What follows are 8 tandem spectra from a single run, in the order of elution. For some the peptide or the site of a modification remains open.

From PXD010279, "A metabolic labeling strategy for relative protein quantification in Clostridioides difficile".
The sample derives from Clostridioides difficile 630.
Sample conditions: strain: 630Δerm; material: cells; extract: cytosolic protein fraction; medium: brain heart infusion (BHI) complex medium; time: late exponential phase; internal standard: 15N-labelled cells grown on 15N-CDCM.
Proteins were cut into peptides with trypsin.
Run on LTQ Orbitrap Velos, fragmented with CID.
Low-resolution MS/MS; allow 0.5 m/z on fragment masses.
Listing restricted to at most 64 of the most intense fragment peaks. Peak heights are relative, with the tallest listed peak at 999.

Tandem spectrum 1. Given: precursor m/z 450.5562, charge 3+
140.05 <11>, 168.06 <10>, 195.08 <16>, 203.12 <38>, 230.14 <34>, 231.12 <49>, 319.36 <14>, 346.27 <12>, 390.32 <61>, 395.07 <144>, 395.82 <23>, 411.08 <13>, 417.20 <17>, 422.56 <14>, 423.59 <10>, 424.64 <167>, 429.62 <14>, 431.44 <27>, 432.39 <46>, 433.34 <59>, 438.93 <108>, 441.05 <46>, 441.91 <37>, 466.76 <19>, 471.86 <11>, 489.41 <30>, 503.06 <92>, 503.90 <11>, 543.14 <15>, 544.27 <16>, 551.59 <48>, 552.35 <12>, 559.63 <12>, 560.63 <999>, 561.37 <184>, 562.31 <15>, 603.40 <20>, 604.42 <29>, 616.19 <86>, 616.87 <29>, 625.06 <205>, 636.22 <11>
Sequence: TQ(+0.98)DSEGKNVAATK
ID confidence: 65%
Competing matches: TQDSEGKN(+0.98)VAATK, probability 25%
Localization is not certain.
Precursor neutral mass: 1348.647 Da
Fragment matches (best match): 560.63: y11(2+), 625.06: y12(2+), 395.07: y8(2+), 503.06: y10(2+), 616.19: y12-H2O(2+) or y12-NH3(2+), 390.32: y4, 433.34: b4, 203.12: a2, 230.14: y2-H2O, 489.41: y5, 431.44: b8(2+)

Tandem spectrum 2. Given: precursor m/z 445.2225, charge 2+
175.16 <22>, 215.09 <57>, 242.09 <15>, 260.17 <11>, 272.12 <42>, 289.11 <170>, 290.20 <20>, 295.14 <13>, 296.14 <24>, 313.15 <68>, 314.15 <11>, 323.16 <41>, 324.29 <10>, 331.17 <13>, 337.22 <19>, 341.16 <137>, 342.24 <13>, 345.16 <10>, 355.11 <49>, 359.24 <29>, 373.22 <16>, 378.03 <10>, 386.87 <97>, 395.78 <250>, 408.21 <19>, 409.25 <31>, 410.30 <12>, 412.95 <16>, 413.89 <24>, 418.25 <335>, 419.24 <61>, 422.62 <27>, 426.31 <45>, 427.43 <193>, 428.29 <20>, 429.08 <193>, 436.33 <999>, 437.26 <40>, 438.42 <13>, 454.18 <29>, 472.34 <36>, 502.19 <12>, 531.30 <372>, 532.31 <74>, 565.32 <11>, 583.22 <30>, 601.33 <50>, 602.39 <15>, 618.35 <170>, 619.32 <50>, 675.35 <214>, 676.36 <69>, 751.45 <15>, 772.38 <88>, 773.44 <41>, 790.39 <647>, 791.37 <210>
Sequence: VN(+0.98)GSLENR
ID confidence: 99%
Calculated mass: 888.4301 Da; Bond coverage: 7 of 7; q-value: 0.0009; Precursor neutral mass: 888.430 Da
Fragment matches: 436.33: prec-H2O(2+), 790.39: y7, 531.30: y4, 418.25: y3, 395.78: y7(2+), 675.35: y6, 791.37: y7 isotope, 618.35: y5, 289.11: y2, 341.16: b4-H2O, 386.87: y7-H2O(2+), 772.38: y7-H2O, 532.31: y4 isotope, 676.36: y6 isotope, 419.24: y3 isotope, 215.09: b2, 619.32: y5 isotope, 472.34: b5, 583.22: b6-H2O, 454.18: b5-H2O, 359.24: b4, 175.16: y1

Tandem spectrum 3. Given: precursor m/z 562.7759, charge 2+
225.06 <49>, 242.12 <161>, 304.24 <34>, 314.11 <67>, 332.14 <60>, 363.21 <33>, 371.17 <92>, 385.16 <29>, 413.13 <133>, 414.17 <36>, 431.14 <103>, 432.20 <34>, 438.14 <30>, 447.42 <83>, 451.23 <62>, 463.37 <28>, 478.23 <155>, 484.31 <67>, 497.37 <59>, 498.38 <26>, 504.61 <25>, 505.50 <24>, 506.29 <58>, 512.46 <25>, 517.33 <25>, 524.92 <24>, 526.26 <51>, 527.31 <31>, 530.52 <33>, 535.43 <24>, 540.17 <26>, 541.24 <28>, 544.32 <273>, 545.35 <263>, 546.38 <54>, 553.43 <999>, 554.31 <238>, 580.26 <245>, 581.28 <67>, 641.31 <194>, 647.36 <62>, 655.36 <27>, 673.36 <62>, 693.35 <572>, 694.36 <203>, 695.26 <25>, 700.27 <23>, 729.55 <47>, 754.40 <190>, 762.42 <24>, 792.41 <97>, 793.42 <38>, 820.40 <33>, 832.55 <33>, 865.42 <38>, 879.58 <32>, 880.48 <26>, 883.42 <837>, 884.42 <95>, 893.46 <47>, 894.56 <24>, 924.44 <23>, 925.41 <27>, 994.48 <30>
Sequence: LQELYN(+0.98)SEK
ID confidence: 99%
Calculated mass: 1123.5397 Da; Bond coverage: 6 of 8; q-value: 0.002; Precursor neutral mass: 1123.537 Da
Fragment matches: 553.43: prec-H2O(2+), 883.42: y7, 641.31: y5, 754.40: y6, 242.12: b2, 478.23: y4, 884.42: y7 isotope, 371.17: b3, 484.31: b4, 647.36: b5, 506.29: y8(2+), 225.06: b2-NH3, 865.42: y7-H2O, 363.21: y3, 994.48: y8-NH3, 762.42: b6

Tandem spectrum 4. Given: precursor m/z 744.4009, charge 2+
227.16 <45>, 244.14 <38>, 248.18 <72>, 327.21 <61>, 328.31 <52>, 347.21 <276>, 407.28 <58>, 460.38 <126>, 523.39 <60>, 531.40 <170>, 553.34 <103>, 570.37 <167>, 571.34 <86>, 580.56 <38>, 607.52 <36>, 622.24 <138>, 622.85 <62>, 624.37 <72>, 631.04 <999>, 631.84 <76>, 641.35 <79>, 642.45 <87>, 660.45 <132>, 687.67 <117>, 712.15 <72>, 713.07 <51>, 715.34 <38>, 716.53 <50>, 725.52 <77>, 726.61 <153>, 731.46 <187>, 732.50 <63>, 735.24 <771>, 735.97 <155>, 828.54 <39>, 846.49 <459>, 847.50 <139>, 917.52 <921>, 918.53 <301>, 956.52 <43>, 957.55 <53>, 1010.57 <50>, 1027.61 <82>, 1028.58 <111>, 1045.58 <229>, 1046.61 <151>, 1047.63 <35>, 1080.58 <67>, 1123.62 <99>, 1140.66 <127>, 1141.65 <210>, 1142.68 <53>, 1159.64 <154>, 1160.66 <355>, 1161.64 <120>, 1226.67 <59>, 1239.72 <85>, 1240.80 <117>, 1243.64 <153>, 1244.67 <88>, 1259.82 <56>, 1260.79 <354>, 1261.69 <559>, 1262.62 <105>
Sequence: IITN(+0.98)QADAEAIVTK
ID confidence: 80%
Competing matches: IITNQADAEAIVTK isolated at M+1, probability 10%
The 1 Da shift has two readings: isotope or deamidation.
Precursor neutral mass: 1486.787 Da
Fragment matches (best match): 917.52: y9, 735.24: prec-H2O(2+), 1261.69: y12, 846.49: y8, 1160.66: y11, 918.53: y9 isotope, 347.21: y3, 1045.58: y10, 1141.65: b11, 731.46: y7, 531.40: y5, 1243.64: y12-H2O, 1046.61: y10 isotope, 847.50: y8 isotope, 660.45: y6, 460.38: y4, 1161.64: y11 isotope, 1240.80: b12, 1028.58: b10, 1262.62: y12 isotope, 553.34: b5-H2O, 1123.62: b11-H2O, 642.45: b6 or y6-H2O, 571.34: b5, 1027.61: y10-H2O, 248.18: y2, 624.37: b6-H2O, 732.50: y7 isotope, 523.39: y10(2+), 957.55: b9, 328.31: b3, 1010.57: b10-H2O, 227.16: b2

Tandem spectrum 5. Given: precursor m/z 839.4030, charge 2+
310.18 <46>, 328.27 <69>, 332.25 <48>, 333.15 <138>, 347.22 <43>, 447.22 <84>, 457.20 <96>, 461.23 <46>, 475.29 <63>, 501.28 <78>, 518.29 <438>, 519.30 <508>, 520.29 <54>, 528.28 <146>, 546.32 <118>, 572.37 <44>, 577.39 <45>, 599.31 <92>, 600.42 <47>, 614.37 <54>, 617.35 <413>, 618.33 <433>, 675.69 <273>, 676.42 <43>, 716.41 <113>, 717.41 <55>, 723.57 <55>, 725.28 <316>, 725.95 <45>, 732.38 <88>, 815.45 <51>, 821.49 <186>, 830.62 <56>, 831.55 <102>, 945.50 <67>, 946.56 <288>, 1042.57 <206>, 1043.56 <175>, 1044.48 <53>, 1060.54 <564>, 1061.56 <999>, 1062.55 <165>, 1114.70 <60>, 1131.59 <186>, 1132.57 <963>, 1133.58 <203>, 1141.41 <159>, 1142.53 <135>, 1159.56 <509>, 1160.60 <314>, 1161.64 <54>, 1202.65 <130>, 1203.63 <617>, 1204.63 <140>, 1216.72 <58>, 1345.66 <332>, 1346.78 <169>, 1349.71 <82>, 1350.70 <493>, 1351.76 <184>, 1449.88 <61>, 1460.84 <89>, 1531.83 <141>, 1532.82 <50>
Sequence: EVVFAADDNVVGEN(+0.98)AK
ID confidence: 95%
Calculated mass: 1676.7893 Da; Bond coverage: 14 of 15; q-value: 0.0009; Precursor neutral mass: 1676.791 Da
Fragment matches: 1061.56: y10, 1132.57: y11, 1203.63: y12, 1060.54: b10, 1159.56: b11, 519.30: y5, 1350.70: y13, 518.29: a5, 618.33: y6, 617.35: b6, 1345.66: b13, 725.28: y14(2+), 1160.60: b11 isotope, 946.56: y9, 1042.57: b10-H2O, 1133.58: y11 isotope, 1131.59: a11, 1351.76: y13 isotope, 1346.78: b13 isotope, 1062.55: y10 isotope, 528.28: b5-H2O, 1531.83: b15, 1204.63: y12 isotope, 333.15: y3, 546.32: b5, 716.41: y14-H2O(2+), 831.55: y8, 457.20: b4-H2O, 599.31: b6-H2O, 1460.84: b14, 732.38: b7, 447.22: a4, 501.28: y5-H2O, 328.27: b3, 475.29: b4, 1449.88: y14, 1114.70: y11-H2O, 1216.72: b12, 830.62: prec-H2O(2+), 717.41: y7, 520.29: y5 isotope, 1532.82: b15 isotope, 310.18: b3-H2O

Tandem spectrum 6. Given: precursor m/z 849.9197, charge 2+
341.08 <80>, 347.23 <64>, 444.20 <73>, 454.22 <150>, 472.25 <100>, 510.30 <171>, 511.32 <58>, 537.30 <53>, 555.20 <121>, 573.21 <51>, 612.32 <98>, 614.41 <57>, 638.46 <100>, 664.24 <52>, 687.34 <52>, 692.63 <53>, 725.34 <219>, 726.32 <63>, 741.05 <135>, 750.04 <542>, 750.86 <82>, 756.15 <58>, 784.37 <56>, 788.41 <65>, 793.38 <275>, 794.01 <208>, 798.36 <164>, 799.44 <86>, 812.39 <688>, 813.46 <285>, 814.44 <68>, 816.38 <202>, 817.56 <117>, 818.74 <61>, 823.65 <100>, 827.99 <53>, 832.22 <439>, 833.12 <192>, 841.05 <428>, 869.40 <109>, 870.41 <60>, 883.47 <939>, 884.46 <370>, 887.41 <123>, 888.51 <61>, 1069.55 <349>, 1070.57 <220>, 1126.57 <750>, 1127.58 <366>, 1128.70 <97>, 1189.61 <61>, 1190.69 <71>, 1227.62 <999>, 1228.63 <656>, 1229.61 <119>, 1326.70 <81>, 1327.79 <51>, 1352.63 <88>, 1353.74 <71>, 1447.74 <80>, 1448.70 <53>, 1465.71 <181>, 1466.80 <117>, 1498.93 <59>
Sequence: LSN(+0.98)GVTGWASSQYISK
ID confidence: 95%
Calculated mass: 1697.8261 Da; Bond coverage: 14 of 15; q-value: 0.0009; Precursor neutral mass: 1697.825 Da
Fragment matches: 1227.62: y11, 883.47: y8, 1126.57: y10, 812.39: y7, 1228.63: y11 isotope, 750.04: y14(2+), 841.05: prec-H2O(2+), 884.46: y8 isotope, 1127.58: y10 isotope, 1069.55: y9, 813.46: y7 isotope, 793.38: y15(2+), 1070.57: y9 isotope, 725.34: y6, 816.38: b8, 1465.71: b14, 510.30: y4, 798.36: b8-H2O, 454.22: b5-H2O, 741.05: y14-H2O(2+), 887.41: b9, 555.20: b6-H2O, 1466.80: b14 isotope, 817.56: b8 isotope, 869.40: b9-H2O, 472.25: b5, 638.46: y5, 612.32: b7-H2O, 1352.63: b13, 799.44: b8-H2O isotope, 1326.70: y12, 1447.74: b14-H2O, 444.20: a5, 1353.74: b13 isotope, 788.41: a8, 347.23: y3, 726.32: y6 isotope, 888.51: b9 isotope, 1189.61: b12, 511.32: y4 isotope, 614.41: y11(2+), 784.37: y15-H2O(2+), 692.63: y13(2+), 1327.79: y12 isotope, 573.21: b6

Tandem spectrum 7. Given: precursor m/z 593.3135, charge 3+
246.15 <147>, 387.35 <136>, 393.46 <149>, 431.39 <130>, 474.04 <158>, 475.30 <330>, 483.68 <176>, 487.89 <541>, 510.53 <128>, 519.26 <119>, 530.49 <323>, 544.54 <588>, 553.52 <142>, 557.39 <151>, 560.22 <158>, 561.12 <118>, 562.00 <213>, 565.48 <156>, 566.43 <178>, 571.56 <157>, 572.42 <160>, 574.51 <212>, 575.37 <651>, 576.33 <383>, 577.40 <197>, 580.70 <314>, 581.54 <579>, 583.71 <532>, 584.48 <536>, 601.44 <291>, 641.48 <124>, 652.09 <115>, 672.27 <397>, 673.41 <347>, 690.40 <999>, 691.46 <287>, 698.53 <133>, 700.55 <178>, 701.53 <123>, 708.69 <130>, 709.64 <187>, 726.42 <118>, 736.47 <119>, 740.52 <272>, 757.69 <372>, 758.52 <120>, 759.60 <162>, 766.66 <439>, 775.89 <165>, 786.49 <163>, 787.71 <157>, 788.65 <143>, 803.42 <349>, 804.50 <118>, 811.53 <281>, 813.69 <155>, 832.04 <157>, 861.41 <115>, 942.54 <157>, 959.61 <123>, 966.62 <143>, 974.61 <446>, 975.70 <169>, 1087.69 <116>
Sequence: IKGN(+0.98)GGLVAYLNTNDAR isolated at M+1
ID confidence: 90%
Calculated mass: 1775.9166 Da; Bond coverage: 8 of 16; Precursor neutral mass: 1776.919 Da (M+1 peak)
Fragment matches: 690.40: y6, 544.54: b11(2+), 487.89: b10(2+), 974.61: b10, 766.66: b15(2+), 576.33: y5, 757.69: b15-H2O(2+), 803.42: y7, 475.30: y4, 601.44: b12(2+), 691.46: y6 isotope, 811.53: b9, 740.52: b8, 975.70: b10 isotope, 246.15: y2, 966.62: y8, 641.48: b7, 519.26: y9(2+), 804.50: y7 isotope, 1087.69: b11, 652.09: b13(2+)

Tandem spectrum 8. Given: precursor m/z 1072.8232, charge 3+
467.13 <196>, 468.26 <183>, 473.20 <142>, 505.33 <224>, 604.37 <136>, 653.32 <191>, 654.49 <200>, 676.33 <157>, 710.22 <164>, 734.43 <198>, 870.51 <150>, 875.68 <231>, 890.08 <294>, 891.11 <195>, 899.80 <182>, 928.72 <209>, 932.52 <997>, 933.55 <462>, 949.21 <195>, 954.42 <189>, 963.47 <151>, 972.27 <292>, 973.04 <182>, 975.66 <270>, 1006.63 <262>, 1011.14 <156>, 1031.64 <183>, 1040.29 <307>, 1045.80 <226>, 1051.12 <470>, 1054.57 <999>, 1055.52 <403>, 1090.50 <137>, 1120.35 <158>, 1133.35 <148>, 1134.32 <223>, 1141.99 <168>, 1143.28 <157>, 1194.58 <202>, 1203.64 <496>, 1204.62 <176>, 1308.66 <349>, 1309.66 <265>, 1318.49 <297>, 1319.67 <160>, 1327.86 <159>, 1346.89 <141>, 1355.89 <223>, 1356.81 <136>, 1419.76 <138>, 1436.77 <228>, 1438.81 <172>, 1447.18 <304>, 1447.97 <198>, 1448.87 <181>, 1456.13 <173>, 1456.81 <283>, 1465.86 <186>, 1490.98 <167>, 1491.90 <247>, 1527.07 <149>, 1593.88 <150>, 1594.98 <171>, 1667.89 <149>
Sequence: NGFKDGENIDIDFQNAQNDM(+15.99)PTTQSIASK isolated at M+2
ID confidence: 65%
Competing matches: NGFKDGENIDIDFQN(+0.98)AQNDM(+15.99)PTTQSIASK isolated at M+1, probability 10%; N(+0.98)GFKDGENIDIDFQNAQNDM(+15.99)PTTQSIASK isolated at M+1, probability 10%
The 1 Da shift has two readings: isotope or deamidation.
Precursor neutral mass: 3215.448 Da (M+2 peak)
Fragment matches (best match): 932.52: y9, 1203.64: b11, 933.55: y9 isotope, 1308.66: y12, 890.08: b16(2+), 1309.66: y12 isotope, 1006.63: y18(2+), 875.68: y16(2+), 1436.77: y13, 505.33: y5, 1355.89: b24(2+), 1194.58: y11, 734.43: y7, 949.21: y17(2+), 954.42: b17(2+), 1204.62: b11 isotope, 1594.98: b14 isotope, 1141.99: b20(2+), 1011.14: b18(2+), 1593.88: b14, 1090.50: b10